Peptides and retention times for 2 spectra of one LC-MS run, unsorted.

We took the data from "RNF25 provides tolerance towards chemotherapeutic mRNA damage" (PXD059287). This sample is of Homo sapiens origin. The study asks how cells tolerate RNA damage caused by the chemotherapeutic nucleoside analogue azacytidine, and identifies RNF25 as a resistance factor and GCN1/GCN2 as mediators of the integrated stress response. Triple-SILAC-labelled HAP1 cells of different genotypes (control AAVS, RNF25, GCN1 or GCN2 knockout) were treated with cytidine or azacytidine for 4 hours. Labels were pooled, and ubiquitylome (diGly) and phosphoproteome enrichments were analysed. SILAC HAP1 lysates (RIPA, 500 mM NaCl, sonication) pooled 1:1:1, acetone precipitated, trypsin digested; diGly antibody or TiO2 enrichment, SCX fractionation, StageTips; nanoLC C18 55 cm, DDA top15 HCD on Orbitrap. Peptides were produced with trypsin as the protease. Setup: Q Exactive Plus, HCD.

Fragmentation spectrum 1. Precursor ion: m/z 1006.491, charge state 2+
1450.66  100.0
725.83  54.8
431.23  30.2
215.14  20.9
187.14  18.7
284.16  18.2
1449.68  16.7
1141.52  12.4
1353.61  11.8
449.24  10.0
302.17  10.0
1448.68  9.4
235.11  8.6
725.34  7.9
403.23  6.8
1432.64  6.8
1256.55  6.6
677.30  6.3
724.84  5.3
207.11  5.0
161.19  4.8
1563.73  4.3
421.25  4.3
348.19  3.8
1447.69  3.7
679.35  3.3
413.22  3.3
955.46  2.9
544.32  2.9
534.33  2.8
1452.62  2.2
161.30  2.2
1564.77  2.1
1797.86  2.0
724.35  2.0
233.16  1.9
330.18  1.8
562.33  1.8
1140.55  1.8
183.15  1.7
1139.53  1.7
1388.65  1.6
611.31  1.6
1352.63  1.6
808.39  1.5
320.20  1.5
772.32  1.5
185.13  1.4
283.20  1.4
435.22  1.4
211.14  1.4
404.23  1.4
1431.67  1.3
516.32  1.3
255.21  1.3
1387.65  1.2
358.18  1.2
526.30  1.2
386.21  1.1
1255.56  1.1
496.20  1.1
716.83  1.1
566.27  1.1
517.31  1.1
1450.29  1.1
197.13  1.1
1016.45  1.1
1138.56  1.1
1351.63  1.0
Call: TISFIPPDGEFELMSYR(+10) (99%)
Peak assignments:
| m/z | ion |
|---|---|
| 1450.66 | y12 |
| 725.83 | y12++ |
| 431.23 | b4-H2O |
| 215.14 | b2 |
| 187.14 | a2 |
| 284.16 | b3-H2O |
| 1141.52 | y9 |
| 1353.61 | y11 |
| 449.24 | b4 |
| 302.17 | b3 |
| 235.11 | int. SF |
| 1432.64 | y12-H2O |
| 1256.55 | y10 |
| 677.30 | y11++ |
| 207.11 | int. SF-CO |
| 1563.73 | y13 |
| 421.25 | a4 |
| 348.19 | y2 |
| 679.35 | y5 |
| 955.46 | y7 |
| 544.32 | b5-H2O |
| 534.33 | a5 |
| 1797.86 | y15 |
| 330.18 | y2-H2O |
| 562.33 | b5 |
| 183.15 | int. IP-CO |
| 808.39 | y6 |
| 185.13 | y1 |
| 435.22 | y3 |
| 211.14 | int. IP |
| 496.20 | int. PPDGE |
| 716.83 | y12-H2O++ |
| 566.27 | y4 |
| 197.13 | b2-H2O |
Recorded at 79.0 min

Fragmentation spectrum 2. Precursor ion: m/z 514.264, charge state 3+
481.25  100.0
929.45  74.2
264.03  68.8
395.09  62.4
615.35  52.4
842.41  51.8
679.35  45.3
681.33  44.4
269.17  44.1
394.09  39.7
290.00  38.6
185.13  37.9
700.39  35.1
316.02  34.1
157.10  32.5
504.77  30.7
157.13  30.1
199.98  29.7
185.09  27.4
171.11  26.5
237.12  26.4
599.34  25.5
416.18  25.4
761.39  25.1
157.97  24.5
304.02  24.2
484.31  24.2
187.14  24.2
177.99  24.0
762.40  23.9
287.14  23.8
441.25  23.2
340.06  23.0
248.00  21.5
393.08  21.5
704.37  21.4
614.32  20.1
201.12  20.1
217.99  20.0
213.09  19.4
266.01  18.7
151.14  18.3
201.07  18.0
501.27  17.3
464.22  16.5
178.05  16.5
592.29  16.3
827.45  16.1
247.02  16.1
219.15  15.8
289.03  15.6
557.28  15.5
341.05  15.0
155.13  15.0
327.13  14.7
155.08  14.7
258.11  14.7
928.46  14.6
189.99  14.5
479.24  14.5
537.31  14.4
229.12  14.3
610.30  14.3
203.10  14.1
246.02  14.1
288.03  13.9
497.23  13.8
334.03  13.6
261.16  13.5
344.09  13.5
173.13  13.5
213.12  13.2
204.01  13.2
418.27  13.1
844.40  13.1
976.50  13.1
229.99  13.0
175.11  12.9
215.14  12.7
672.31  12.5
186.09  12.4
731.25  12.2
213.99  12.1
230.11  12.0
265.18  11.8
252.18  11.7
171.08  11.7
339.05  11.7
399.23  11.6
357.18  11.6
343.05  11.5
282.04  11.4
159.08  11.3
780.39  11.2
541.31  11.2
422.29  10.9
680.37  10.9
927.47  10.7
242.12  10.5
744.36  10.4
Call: TGQEVVFVAEPDNK(+8) (99%)
Peak assignments:
| m/z | ion |
|---|---|
| 481.25 | y4 |
| 681.33 | y6 |
| 269.17 | y2 |
| 504.77 | y9-H2O++ |
| 416.18 | b4 |
| 761.39 | b7 |
| 762.40 | y7-H2O |
| 287.14 | b3 |
| 614.32 | b6 |
| 464.22 | y4-NH3 |
| 592.29 | y5-H2O |
| 155.13 | y1 |
| 327.13 | int. PDN |
| 610.30 | y5 |
| 497.23 | b5-H2O |
| 357.18 | int. QEV |
| 159.08 | b2 |
| 780.39 | y7 |
| 927.47 | y8 |
| 744.36 | b7-NH3 |
Recorded at 46.2 min